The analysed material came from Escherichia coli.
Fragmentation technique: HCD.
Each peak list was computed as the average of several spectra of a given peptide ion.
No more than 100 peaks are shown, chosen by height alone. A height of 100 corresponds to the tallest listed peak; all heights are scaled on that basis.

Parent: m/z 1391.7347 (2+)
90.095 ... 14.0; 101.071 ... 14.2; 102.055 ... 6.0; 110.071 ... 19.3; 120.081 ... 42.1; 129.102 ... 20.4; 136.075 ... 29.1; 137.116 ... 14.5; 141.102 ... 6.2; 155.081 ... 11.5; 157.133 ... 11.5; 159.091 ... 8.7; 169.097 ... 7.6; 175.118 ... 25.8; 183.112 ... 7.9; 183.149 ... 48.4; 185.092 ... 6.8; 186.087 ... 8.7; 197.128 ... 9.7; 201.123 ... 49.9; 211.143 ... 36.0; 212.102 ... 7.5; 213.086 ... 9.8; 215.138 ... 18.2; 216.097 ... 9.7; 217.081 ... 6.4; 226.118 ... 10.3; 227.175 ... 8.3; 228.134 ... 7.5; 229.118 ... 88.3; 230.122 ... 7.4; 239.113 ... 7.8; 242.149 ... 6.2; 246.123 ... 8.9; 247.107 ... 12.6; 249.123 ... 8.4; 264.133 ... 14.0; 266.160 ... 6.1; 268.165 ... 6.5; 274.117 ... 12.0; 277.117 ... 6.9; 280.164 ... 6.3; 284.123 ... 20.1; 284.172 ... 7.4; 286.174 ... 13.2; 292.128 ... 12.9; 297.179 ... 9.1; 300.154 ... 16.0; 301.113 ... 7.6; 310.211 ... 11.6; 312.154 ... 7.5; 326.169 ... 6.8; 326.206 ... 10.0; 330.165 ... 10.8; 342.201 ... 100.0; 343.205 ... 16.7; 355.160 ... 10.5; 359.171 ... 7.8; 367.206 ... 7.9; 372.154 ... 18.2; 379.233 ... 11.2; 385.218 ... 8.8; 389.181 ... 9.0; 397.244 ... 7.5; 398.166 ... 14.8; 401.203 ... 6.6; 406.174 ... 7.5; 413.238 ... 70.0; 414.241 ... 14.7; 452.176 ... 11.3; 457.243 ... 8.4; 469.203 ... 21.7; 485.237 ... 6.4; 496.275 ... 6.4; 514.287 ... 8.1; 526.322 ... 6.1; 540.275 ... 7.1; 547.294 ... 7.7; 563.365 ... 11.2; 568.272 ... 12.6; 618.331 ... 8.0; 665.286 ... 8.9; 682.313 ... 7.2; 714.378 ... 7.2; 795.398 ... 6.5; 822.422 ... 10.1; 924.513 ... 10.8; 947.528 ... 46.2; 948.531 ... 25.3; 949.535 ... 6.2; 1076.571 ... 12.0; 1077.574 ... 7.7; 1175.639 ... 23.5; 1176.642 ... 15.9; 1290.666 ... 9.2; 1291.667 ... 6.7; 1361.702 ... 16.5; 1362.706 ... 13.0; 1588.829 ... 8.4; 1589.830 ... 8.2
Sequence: DLLAITPGENAVNIADVEPASELFKR [0.90]
Modified residues: none; Formula: C123H200N32O41; Share of listed intensity explained: 54%; Backbone bonds with an ion: 12 of 25; Protein match: Glutamate synthase [NADPH] large chain (gltB, P09831); Protein positions: 832-857; Residues the ladder does not order: D1-L2, T6-V12, N13-I14, P19-E22, L23-K25
Peak labels: {"102.055": "immonium E", "120.081": "immonium F", "175.118": "y1", "201.123": "a2", "229.118": "b2", "230.122": "b2 M+1", "268.165": "int AIT-H2O", "284.123": "int PGE", "286.174": "int AIT", "300.154": "int IAD", "301.113": "int GEN", "312.154": "int SEL-H2O", "326.169": "int VEP", "330.165": "int SEL", "342.201": "b3", "343.205": "b3 M+1", "372.154": "int GENA", "398.166": "int PGEN", "401.203": "int ASEL", "413.238": "b4", "414.241": "b4 M+1", "469.203": "int PGENA", "526.322": "b5", "563.365": "y4", "568.272": "int PGENAV", "947.528": "y8", "948.531": "y8 M+1", "949.535": "y8 M+2", "1076.571": "y9", "1077.574": "y9 M+1", "1175.639": "y10", "1176.642": "y10 M+1", "1290.666": "y11", "1291.667": "y11 M+1", "1361.702": "y12", "1362.706": "y12 M+1", "1588.829": "y14", "1589.830": "y14 M+1"}